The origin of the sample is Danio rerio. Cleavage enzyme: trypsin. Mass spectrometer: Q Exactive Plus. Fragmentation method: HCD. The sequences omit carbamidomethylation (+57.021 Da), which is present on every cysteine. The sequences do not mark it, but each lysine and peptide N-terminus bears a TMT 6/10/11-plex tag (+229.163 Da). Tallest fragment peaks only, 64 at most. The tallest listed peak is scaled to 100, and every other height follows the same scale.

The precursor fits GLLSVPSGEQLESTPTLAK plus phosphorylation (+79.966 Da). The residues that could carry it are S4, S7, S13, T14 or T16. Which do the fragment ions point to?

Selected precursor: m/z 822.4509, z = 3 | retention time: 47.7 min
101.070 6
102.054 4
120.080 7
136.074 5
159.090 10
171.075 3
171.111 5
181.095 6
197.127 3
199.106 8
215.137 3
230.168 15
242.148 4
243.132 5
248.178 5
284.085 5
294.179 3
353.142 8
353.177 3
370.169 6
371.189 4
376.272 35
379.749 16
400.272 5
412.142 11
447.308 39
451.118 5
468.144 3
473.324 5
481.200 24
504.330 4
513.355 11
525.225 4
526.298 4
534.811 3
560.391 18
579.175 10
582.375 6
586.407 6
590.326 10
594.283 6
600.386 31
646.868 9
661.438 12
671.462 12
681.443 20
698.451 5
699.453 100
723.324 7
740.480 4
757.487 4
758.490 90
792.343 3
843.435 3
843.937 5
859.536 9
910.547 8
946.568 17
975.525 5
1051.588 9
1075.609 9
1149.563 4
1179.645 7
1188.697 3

Result: site S7, GLLSVPS[Phospho]GEQLESTPTLAK. The site that agrees with b4 at 600.386 and b5 at 699.453 is S7 and not S4. Take y7 at 946.568, y8 at 1075.609 and b9 at 1149.563: this evidence fits S7 and not S13. With the modification on S7 there is a fit to y6 at 859.536, y7 at 946.568 and y8 at 1075.609; with it on T14 there is not.

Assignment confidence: 99%
Fragment matches:
  376.272 y1
  447.308 y2
  560.391 y3
  661.438 y4
  758.490 y5
  379.749 y5^2+
  859.536 y6
  946.568 y7
  1075.609 y8
  1188.697 y9
  400.272 b2
  513.355 b3
  600.386 b4
  699.453 b5
  1149.563 b9
  740.480 y5-18
  582.375 b4-18
  681.443 b5-18
  1051.588 b9-98
  1179.645 b10-98
  671.462 a5
  171.111 internal TP-28
  181.095 internal TP-18
  197.127 internal VP
  199.106 internal TP
  215.137 internal TL
  242.148 internal QL
  243.132 internal LE
  353.177 internal EQL-18
  371.189 internal EQL
  451.118 internal PS[Phospho]GE
  579.175 internal PS[Phospho]GEQ
  101.070 immonium Q
  102.054 immonium E
  230.168 tag ion